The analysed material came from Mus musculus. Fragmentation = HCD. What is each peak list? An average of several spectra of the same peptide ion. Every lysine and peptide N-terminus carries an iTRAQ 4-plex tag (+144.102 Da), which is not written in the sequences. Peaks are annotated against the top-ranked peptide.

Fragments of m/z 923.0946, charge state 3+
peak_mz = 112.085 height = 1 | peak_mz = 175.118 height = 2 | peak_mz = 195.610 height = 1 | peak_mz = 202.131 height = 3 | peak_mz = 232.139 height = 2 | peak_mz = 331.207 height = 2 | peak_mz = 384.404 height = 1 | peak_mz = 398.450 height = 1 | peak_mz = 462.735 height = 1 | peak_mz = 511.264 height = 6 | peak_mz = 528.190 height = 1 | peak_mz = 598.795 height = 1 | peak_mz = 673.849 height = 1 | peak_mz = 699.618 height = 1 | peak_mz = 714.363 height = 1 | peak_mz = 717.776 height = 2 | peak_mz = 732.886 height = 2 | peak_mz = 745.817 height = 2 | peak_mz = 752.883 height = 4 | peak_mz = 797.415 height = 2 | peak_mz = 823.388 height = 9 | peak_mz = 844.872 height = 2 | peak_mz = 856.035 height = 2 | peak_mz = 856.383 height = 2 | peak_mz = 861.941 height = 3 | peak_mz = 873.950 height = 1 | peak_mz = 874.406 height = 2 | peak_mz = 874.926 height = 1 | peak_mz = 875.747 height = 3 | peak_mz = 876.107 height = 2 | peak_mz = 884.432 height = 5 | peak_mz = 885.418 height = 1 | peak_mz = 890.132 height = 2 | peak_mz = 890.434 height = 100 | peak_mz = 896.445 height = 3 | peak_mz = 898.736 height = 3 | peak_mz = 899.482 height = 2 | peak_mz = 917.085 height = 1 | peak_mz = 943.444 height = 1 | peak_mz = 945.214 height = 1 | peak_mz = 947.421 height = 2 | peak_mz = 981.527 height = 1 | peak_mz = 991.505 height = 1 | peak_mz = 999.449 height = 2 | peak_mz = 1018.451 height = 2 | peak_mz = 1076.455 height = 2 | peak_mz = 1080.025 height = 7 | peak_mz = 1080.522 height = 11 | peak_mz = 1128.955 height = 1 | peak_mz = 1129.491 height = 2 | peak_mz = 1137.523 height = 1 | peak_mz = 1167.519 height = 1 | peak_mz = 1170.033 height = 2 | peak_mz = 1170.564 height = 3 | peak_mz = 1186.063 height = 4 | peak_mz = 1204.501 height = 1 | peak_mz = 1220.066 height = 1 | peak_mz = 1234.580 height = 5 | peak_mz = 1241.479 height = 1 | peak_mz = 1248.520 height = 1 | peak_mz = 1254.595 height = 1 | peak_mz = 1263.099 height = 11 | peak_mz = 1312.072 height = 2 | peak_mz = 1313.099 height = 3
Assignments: y1 +R (175.118), y2 +G (232.139), y3 +V (331.207), b1 +G (202.131), b4 +PPD (511.264), b8 (947.421), b9 +E (1076.455), b12^2 +ERE (745.817), b14^2 +PT (844.872), y11-98 (981.527), y15-98^2 (732.886), y16-98^2 (797.415), y17-98^2 (861.941), y21-98^2 (1080.025), y22-98^2 (1137.523), y23-98^2 (1186.063), y24-98^2 (1234.580), b22-98^2 (1170.033), precursor-98^3 (890.434), precursor-18^3 (917.085), imm(R-17) (112.085), y21-98^2+i (1080.522)
First choice: GPPDFSSDEEREPTPVLGS(+79.97)GASVGR
Conf.: more likely than not
Lower-ranked matches: GPPDFSSDEEREPTPVLGSGAS(+79.97)VGR (less likely)
Positional isomers that this scan does not fully resolve.